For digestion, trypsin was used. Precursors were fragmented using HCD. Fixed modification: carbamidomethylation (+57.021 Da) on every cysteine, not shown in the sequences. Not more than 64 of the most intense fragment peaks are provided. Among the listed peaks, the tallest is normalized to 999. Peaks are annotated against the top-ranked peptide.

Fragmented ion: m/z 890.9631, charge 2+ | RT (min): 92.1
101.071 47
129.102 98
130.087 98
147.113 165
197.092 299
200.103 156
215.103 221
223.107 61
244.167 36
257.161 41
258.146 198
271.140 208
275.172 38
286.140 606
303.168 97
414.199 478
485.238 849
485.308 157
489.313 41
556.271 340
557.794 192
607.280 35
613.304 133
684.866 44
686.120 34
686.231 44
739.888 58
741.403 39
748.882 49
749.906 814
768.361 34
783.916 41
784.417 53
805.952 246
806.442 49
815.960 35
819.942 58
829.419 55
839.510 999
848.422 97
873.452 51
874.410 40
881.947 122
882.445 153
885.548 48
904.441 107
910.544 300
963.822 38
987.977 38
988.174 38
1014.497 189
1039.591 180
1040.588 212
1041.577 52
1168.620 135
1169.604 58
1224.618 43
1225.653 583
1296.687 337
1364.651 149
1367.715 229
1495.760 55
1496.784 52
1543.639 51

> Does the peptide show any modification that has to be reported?
Yes. What should be reported: acetylation on the N-terminus.

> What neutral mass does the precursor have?
Taking the proton mass 1.00728 off the m/z and then multiplying by 2 gives 1779.912 Da.

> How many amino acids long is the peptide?
18 residues.

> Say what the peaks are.
147.113	y1 +K
489.313	y4 +RSV
839.510	y8
910.544	y9 +A
1039.591	y10 +E
1168.620	y11 +E
1225.653	y12 +G
1296.687	y13 +A
1367.715	y14 +A
783.916	y16++ +AQ
215.103	b2 +[+42.0106]-TA
286.140	b3 +A
414.199	b4 +Q
485.238	b5 +A
556.271	b6 +A
613.304	b7 +G
129.102	y1-H2O
130.087	y1-NH3
739.888	y15-NH3++
197.092	b2-H2O
258.146	a3
881.947	parent-H2O++
882.445	parent-NH3++
200.103	AQ internal
271.140	AAQ internal
101.071	immonium Q
784.417	y16++ isotope
1040.588	y10 isotope

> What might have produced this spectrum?
* [+42.0106]-TAAQAAGEEAPPGVRSVK	confident

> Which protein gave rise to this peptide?
Rho-related GTP-binding protein RhoD (RHOD, O00212), residues 2 to 19.